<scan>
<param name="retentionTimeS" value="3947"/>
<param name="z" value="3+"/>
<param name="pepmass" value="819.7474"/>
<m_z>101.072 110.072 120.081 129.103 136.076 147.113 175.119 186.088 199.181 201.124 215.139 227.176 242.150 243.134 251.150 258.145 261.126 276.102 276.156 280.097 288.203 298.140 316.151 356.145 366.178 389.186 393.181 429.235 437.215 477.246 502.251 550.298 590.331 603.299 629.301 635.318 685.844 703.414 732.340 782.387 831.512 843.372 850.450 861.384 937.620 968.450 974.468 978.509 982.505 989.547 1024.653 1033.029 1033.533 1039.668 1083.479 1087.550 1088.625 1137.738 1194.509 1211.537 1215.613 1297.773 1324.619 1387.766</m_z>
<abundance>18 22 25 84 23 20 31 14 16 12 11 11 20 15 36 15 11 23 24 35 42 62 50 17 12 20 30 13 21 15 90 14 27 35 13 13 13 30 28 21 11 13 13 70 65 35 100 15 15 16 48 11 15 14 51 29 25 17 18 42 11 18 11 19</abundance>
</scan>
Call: IC[+47.9847]KPLHELIM[+15.9949]QLLEETPEEK
Assignment confidence: fairly confident
PTMs: trioxidation on C2 and oxidation on M10
Calculated mass: 2456.2179 Da
Mass error: +1.0 ppm
Protein's organism: Mus musculus
Assigned peaks: {"101.072": "Imm-Q", "110.072": "Imm-H", "129.103": "y1-18", "147.113": "y1", "258.145": "y2-18", "276.156": "y2", "356.145": "internal-PEE", "389.186": "internal-IM[+15.9949]Q", "393.181": "b3", "477.246": "internal-PLHE", "502.251": "y4", "590.331": "internal-PLHEL", "603.299": "y5", "685.844": "b11^2", "703.414": "internal-PLHELI", "732.340": "y6", "843.372": "y7-18", "861.384": "y7", "974.468": "y8", "982.505": "b8", "1033.029": "y17^2", "1033.533": "y17^2 13C", "1087.550": "y9", "1215.613": "y10"}

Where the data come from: The sample was sourced from Mus musculus. Recorded for this sample: strain: T. gondii ME49 expressing GFP and luciferase; material: bone marrow-derived dendritic cells; treatment: Toxoplasma gondii infection; time: 2 h post-infection. Proteolysis was carried out with trypsin. MS2 spectra: HCD, acquired on Q Exactive HF.